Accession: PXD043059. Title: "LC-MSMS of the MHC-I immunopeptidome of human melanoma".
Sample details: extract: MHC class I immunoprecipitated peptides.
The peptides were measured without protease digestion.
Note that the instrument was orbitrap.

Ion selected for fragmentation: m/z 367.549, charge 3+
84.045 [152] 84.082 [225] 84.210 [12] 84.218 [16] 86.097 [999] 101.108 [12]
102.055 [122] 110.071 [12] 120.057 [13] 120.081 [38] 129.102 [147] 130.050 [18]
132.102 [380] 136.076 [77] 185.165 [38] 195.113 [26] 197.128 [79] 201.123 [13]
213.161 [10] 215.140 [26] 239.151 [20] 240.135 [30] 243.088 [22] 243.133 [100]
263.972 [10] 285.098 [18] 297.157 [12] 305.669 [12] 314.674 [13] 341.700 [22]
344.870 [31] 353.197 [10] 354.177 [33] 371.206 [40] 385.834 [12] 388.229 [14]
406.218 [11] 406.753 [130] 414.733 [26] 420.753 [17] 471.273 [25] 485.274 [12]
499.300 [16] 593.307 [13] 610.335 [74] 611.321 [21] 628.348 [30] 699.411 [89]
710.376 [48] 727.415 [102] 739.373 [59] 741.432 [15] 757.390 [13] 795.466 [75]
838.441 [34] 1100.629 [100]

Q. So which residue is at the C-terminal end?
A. Leucine or isoleucine, L/I.

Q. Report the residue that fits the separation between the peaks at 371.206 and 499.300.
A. It works out to 128.094, which fits lysine (K) (residue mass 128.095).

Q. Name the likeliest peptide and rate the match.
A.
- KQNKEVLEL (secure)

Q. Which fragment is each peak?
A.
84.045	E-18 immonium
84.082	K-17 immonium
86.097	L/I immonium
101.108	a1
102.055	E immonium
120.081	b2-18(2+)
132.102	y1
185.165	int. VL-28
213.161	int. VL
239.151	b2-18
240.135	b2-17
243.133	y2-18
305.669	b5-18(2+)
314.674	b5(2+)
353.197	b3-18
354.177	b3-17
371.206	b3
420.753	b7(2+)
485.274	b8(2+)
499.300	b4
610.335	b5-18
611.321	b5-17
628.348	b5
710.376	b6-17
727.415	b6

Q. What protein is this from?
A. Engulfment and cell motility protein 1 (ELMO1, Q92556), residues 632 to 640 (shared; other genes: 1).

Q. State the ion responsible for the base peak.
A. What appears at m/z 86.097 is L/I immonium, namely the immonium ion of leucine or isoleucine.

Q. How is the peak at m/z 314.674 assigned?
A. At m/z 314.674: b5(2+), corresponding to the first 5 residues (KQNKE), charge 2+.

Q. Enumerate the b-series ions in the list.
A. b3, b4, b5, b6, b7 and b8.